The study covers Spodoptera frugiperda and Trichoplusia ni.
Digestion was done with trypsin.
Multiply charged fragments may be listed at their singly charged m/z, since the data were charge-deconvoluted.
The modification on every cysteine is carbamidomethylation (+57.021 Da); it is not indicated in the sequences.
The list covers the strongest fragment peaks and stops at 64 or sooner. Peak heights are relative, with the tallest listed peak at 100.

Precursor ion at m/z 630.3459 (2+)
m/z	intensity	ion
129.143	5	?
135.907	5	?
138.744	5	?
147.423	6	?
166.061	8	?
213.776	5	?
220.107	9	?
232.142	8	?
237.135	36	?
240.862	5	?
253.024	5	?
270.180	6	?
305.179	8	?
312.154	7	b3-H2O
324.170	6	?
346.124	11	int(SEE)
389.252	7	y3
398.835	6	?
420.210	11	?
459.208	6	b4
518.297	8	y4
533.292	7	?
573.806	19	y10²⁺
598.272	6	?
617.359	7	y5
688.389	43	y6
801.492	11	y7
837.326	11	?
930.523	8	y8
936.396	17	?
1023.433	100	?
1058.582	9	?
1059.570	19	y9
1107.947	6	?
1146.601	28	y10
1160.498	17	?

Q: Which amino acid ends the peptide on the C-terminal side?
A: The residue is lysine (K).

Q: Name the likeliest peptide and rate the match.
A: ISEEIAVENKK (very strong, 99%)

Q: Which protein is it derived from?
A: Uncharacterized protein LOC113502290 isoform X1 (LOC113502290, A0A7E5WHH4, Trichoplusia ni), residues 468 to 478.